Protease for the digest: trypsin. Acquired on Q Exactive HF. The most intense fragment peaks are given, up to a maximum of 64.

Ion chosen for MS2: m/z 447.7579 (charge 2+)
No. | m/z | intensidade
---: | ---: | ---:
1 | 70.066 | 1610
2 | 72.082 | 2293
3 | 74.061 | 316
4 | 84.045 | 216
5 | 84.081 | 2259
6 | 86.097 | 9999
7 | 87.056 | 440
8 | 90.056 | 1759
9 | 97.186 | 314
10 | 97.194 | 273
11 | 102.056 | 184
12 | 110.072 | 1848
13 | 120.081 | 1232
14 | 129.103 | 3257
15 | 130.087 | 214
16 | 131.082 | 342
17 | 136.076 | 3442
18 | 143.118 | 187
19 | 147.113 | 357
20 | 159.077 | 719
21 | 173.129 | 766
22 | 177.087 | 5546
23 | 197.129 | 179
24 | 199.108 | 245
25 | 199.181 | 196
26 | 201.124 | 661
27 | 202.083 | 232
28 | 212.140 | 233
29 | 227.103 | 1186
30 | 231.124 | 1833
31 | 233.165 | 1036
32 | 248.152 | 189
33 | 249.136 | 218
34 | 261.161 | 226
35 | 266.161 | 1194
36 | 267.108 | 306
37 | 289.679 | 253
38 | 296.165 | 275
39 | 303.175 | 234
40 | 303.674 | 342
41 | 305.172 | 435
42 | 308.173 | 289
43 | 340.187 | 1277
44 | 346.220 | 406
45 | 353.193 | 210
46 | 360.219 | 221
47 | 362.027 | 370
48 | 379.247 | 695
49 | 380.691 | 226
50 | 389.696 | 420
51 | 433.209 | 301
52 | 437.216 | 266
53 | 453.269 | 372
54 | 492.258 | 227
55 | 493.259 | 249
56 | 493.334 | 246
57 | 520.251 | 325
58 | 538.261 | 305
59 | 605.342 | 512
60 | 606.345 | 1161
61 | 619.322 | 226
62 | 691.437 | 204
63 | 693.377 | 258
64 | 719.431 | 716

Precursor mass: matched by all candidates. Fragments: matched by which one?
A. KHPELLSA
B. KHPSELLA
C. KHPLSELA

Option: A; peptide: KHPELLSA. b and y ions matched in the spectrum: 6 for A, 2 for B and 2 for C.

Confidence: 99%
Peak assignments:
70.066	immonium P
84.045	immonium E-H2O
84.081	immonium K-NH3
86.097	immonium L/I
90.056	y_1
102.056	immonium E
110.072	immonium H
159.077	y_2-H2O
173.129	LS-CO internal
177.087	y_2
199.108	PE-CO internal
201.124	LS internal
227.103	PE internal
248.152	b_2-H2O
249.136	b_2-NH3
266.161	b_2
303.175	b_5++
340.187	PEL internal
453.269	PELL internal
492.258	b_4
605.342	b_5